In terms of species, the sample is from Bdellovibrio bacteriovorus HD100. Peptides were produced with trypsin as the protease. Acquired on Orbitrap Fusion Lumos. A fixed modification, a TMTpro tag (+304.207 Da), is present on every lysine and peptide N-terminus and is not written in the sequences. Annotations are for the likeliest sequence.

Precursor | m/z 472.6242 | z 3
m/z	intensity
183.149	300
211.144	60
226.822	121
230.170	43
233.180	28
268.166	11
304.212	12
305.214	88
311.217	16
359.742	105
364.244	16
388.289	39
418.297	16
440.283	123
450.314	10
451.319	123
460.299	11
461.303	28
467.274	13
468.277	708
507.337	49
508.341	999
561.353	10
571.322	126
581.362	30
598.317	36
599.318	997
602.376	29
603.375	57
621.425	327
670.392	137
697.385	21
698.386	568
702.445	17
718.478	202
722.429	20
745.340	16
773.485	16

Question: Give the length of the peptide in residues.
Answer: Length: 7 residues.

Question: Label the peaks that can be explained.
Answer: internal-PI-CO (183.149), internal-PI (211.144), internal-PIG (268.166), cleaved tag (305.214), y3++ (311.217), y4++ (359.742), a1 (440.283), y1 (451.319), b1 (468.277), y2 (508.341), a2 (571.322), b2 (599.318), y3 (621.425), a3 (670.392), b3 (698.386), y4 (718.478)

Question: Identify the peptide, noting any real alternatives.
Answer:
* YMVPIGK (99%)

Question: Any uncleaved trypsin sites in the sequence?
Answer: It has none.

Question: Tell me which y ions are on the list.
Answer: y1, y2, y3 and y4.

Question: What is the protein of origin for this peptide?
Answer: 3-methyl-2-oxobutanoate dehydrogenase (2-methylpropanoyl-transferring) (Bd0974, Q6MP89), residues 211 to 217.

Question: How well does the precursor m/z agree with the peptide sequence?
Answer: The m/z should be 472.6241 in theory, so the error is +0.3 ppm.